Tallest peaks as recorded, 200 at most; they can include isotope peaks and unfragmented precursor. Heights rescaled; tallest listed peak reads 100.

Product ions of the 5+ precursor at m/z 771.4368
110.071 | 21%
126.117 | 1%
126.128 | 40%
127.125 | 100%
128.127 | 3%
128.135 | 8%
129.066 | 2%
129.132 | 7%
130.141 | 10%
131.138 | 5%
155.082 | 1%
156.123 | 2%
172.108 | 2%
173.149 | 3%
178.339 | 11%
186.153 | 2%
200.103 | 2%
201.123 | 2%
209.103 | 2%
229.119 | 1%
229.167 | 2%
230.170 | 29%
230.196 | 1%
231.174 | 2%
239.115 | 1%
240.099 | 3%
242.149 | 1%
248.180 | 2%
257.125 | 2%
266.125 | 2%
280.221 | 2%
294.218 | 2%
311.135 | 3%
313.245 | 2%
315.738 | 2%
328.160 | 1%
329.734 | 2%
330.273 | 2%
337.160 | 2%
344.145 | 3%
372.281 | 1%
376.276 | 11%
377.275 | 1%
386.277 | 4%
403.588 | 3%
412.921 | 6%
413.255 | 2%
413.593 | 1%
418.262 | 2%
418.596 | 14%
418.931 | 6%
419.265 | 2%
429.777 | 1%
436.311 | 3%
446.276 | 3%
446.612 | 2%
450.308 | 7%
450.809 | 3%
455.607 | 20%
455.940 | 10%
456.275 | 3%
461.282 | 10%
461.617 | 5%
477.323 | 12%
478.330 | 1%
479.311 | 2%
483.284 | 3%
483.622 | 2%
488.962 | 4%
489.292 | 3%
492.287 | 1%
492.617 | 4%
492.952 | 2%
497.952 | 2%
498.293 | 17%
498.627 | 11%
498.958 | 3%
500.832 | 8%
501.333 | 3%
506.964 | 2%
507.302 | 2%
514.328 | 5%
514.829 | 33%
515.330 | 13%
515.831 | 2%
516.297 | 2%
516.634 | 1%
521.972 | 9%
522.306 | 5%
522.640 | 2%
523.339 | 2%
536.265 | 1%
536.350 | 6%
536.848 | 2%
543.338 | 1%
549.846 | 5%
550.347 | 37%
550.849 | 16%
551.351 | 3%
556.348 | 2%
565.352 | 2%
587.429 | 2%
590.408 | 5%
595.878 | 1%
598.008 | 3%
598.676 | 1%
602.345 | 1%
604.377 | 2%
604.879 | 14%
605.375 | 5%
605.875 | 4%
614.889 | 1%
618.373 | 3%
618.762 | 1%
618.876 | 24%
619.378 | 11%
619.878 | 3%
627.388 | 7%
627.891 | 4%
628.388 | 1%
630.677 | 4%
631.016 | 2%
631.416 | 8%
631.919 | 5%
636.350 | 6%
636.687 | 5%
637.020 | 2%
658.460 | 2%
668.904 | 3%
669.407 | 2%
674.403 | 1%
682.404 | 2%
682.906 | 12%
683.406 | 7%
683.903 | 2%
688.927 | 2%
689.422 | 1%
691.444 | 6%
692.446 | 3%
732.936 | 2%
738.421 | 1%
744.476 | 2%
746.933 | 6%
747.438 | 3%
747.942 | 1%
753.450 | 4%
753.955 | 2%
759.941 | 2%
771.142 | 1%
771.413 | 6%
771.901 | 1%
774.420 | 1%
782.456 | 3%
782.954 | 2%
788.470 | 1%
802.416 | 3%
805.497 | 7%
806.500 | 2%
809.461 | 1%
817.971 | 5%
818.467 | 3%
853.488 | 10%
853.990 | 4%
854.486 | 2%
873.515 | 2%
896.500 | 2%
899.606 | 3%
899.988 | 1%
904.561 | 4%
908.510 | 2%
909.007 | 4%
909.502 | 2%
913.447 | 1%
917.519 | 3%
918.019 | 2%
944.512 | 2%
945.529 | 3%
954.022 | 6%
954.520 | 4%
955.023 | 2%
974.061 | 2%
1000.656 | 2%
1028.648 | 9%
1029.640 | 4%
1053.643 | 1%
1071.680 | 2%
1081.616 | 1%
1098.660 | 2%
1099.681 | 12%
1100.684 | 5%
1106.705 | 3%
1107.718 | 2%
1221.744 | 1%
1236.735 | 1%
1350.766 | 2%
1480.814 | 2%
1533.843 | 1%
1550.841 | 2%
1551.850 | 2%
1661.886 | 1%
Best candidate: [TMT6plex]-K[TMT6plex]ALQEAHQQALDDLQAEEDK[TMT6plex]VNTLTK[TMT6plex]
Confidence: almost certain
Chemical formula: C156[13C]16H286N40[15N]4O54; Calculated mass: 3852.1404 Da; Error: +1.9 ppm; Cleavages seen: 23 of 25; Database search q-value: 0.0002; Species: Homo sapiens; Observed mass: 3852.148 Da
Peak annotations:
| m/z | ion |
|---|---|
| 110.07 | imm. H |
| 126.12 | reporter |
| 126.13 | reporter |
| 127.13 | reporter |
| 128.13 | reporter |
| 128.14 | reporter |
| 129.13 | reporter |
| 130.14 | reporter |
| 131.14 | reporter |
| 172.11 | internal QA-CO |
| 200.10 | internal QA |
| 201.12 | internal LD-CO |
| 209.10 | internal AH |
| 229.12 | internal LD |
| 230.17 | cleaved tag |
| 231.17 | cleaved tag isotope |
| 242.15 | internal LQ |
| 257.13 | internal QQ |
| 266.13 | internal HQ |
| 294.22 | b1²⁺ |
| 328.16 | internal QQA |
| 329.73 | b2²⁺ |
| 337.16 | internal AHQ |
| 344.15 | internal LDD |
| 376.28 | y1 |
| 386.28 | b3²⁺ |
| 412.92 | b7³⁺ |
| 413.26 | b7³⁺ isotope |
| 413.59 | b7³⁺ 2nd isotope |
| 450.31 | b4²⁺ |
| 450.81 | b4²⁺ isotope |
| 455.61 | b8³⁺ |
| 455.94 | b8³⁺ isotope |
| 456.28 | b8³⁺ 2nd isotope |
| 477.32 | y2 |
| 478.33 | y2 isotope |
| 498.29 | b9³⁺ |
| 498.63 | b9³⁺ isotope |
| 498.96 | b9³⁺ 2nd isotope |
| 514.83 | b5²⁺ |
| 515.33 | b5²⁺ isotope |
| 515.83 | b5²⁺ 2nd isotope |
| 521.97 | b10³⁺ |
| 522.31 | b10³⁺ isotope |
| 522.64 | b10³⁺ 2nd isotope |
| 550.35 | b6²⁺ |
| 550.85 | b6²⁺ isotope |
| 551.35 | b6²⁺ 2nd isotope |
| 587.43 | b1 |
| 590.41 | y3 |
| 598.01 | b12³⁺ |
| 618.88 | b7²⁺ |
| 619.38 | b7²⁺ isotope |
| 619.88 | b7²⁺ 2nd isotope |
| 631.42 | y7²⁺ |
| 631.92 | y7²⁺ isotope |
| 636.35 | b13³⁺ |
| 636.69 | b13³⁺ isotope |
| 637.02 | b13³⁺ 2nd isotope |
| 658.46 | b2 |
| 682.91 | b8²⁺ |
| 683.41 | b8²⁺ isotope |
| 683.90 | b8²⁺ 2nd isotope |
| 688.93 | y8²⁺ |
| 738.42 | b9-NH3²⁺ |
| 746.93 | b9²⁺ |
| 747.44 | b9²⁺ isotope |
| 747.94 | b9²⁺ 2nd isotope |
| 753.45 | y9²⁺ |
| 753.96 | y9²⁺ isotope |
| 782.46 | b10²⁺ |
| 782.95 | b10²⁺ isotope |
| 788.47 | y5-NH3 |
| 805.50 | y5 |
| 806.50 | y5 isotope |
| 809.46 | y10-NH3²⁺ |
| 817.97 | y10²⁺ |
| 818.47 | y10²⁺ isotope |
| 853.49 | y11²⁺ |
| 853.99 | y11²⁺ isotope |
| 854.49 | y11²⁺ 2nd isotope |
| 896.50 | b12²⁺ |
| 899.61 | b4 |
| 904.56 | y6 |
| 908.51 | y12-H2O²⁺ |
| 909.01 | y12-NH3²⁺ |
| 909.50 | y12-NH3²⁺ isotope |
| 917.52 | y12²⁺ |
| 918.02 | y12²⁺ isotope |
| 954.02 | b13²⁺ |
| 954.52 | b13²⁺ isotope |
| 955.02 | b13²⁺ 2nd isotope |
| 974.06 | y13²⁺ |
| 1000.66 | a5 |
| 1028.65 | b5 |
| 1099.68 | b6 |
| 1100.68 | b6 isotope |
| 1236.74 | b7 |

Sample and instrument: Taxon: Homo sapiens. Sample details: material: lower extremity artery. The digestion used trypsin. Tandem mass spectra were obtained on TripleTOF 5600 by means of HCD fragmentation.